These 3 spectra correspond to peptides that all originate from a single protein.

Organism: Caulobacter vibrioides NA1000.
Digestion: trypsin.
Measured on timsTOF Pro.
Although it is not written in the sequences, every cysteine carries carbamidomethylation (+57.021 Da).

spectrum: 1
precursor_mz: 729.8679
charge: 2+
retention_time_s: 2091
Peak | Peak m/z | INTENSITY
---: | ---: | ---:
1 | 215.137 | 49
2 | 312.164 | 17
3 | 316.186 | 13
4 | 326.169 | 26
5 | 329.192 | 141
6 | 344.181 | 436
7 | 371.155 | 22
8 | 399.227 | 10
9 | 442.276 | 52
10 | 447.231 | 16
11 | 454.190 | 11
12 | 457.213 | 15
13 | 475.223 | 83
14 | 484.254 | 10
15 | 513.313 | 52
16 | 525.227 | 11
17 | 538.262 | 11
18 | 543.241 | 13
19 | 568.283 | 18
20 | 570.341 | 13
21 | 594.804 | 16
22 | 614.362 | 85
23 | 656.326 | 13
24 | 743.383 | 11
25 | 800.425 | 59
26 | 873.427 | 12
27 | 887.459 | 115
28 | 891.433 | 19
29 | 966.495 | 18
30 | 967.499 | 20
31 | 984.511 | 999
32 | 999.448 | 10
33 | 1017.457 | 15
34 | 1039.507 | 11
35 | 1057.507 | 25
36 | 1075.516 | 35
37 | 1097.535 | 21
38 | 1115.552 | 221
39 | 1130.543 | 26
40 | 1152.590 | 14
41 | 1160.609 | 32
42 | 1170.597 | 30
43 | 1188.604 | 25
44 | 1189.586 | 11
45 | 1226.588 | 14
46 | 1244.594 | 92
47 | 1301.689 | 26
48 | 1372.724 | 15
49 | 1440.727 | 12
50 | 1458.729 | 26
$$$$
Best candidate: TLEMPSADTALPGR
Est. probability: 0.99
Identified fragments: 215.137 -> b2; 312.164 -> y3-17; 316.186 -> a3; 326.169 -> b3-18; 329.192 -> y3; 344.181 -> b3; 371.155 -> int(PSAD); 442.276 -> y4; 447.231 -> a4; 457.213 -> b4-18; 475.223 -> b4; 513.313 -> y5; 543.241 -> int(PSADTA); 614.362 -> y6; 800.425 -> y8; 887.459 -> y9; 966.495 -> y10-18; 967.499 -> y10-18 isotope; 984.511 -> y10; 999.448 -> b10-18; 1017.457 -> b10; 1097.535 -> y11-18; 1115.552 -> y11; 1130.543 -> b11; 1226.588 -> y12-18; 1244.594 -> y12; 1458.729 -> precursor

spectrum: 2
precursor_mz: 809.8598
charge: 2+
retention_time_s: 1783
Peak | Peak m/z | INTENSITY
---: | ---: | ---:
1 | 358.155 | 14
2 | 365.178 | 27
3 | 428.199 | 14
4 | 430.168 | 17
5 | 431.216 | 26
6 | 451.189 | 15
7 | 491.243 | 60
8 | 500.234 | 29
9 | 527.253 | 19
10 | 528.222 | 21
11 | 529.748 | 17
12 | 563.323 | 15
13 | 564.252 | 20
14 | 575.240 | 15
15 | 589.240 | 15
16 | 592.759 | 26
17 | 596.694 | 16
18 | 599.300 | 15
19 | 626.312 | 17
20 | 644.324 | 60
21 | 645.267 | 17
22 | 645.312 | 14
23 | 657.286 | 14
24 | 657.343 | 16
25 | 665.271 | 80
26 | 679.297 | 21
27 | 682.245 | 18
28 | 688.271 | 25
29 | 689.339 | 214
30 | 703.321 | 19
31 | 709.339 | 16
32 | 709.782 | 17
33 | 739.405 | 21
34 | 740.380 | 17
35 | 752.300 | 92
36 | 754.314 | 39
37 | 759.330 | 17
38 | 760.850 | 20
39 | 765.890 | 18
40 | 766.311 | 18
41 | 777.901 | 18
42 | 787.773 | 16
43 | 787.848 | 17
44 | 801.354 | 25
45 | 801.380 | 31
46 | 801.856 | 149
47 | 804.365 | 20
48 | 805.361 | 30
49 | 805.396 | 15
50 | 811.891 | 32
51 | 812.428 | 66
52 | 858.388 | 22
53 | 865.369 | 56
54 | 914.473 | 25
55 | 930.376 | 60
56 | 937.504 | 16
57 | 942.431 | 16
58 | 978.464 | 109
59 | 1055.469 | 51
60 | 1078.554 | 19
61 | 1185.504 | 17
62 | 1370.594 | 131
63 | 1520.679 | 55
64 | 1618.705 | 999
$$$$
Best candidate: TFWENHDPTQGMR
Est. probability: 0.99
Identified fragments: 491.243 -> y4; 564.252 -> b4; 592.759 -> y10^2+; 657.286 -> b11^2+; 689.339 -> y6; 759.330 -> y12^2+; 801.354 -> precursor-17^2+; 804.365 -> y7; 930.376 -> b7; 1055.469 -> y9; 1370.594 -> y11; 1618.705 -> precursor

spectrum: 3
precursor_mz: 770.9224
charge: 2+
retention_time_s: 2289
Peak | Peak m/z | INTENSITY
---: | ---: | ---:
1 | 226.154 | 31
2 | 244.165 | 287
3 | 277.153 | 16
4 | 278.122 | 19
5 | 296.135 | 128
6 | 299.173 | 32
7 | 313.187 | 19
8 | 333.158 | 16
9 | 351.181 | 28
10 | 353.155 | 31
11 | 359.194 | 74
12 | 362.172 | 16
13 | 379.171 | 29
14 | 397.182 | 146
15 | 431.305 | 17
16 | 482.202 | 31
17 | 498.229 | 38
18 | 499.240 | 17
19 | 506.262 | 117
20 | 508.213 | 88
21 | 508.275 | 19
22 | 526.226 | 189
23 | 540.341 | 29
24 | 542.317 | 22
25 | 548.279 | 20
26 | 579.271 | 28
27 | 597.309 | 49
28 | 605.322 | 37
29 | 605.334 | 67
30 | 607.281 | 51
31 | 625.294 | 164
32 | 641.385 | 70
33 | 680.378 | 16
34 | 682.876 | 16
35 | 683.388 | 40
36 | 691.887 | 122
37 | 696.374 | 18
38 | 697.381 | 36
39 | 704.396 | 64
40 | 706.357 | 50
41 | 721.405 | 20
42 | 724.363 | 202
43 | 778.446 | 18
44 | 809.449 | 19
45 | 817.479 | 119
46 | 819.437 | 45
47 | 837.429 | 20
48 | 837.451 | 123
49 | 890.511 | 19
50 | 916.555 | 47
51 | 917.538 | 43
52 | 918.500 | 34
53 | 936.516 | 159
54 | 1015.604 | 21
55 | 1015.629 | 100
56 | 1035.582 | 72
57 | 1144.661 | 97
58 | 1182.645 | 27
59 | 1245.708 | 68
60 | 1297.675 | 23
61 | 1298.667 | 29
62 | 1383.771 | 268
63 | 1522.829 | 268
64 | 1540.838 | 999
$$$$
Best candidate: TGHTEVVLVVFDPK
Est. probability: 0.99
Identified fragments: 226.154 -> y2-18; 244.165 -> y2; 278.122 -> b3-18; 296.135 -> b3; 359.194 -> y3; 362.172 -> int(VFD); 379.171 -> b4-18; 397.182 -> b4; 498.229 -> a5; 506.262 -> y4; 508.213 -> b5-18; 526.226 -> b5; 605.334 -> y5; 607.281 -> b6-18; 625.294 -> b6; 682.876 -> y12-18^2+; 691.887 -> y12^2+; 704.396 -> y6; 706.357 -> b7-18; 724.363 -> b7; 809.449 -> a8; 817.479 -> y7; 819.437 -> b8-18; 837.451 -> b8; 916.555 -> y8; 918.500 -> b9-18; 936.516 -> b9; 1015.629 -> y9; 1035.582 -> b10; 1144.661 -> y10; 1182.645 -> b11; 1245.708 -> y11; 1297.675 -> b12; 1298.667 -> b12 isotope; 1540.838 -> precursor

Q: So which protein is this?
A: Peptide methionine sulfoxide reductase MsrA 1 (msrA1, Q9A9I6).

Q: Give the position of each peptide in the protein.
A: TLEMPSADTALPGR (7-20), TGHTEVVLVVFDPK (93-106), TFWENHDPTQGMR (116-128).

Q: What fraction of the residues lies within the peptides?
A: Residues covered: 41; residues in the protein: 217; coverage: 19%.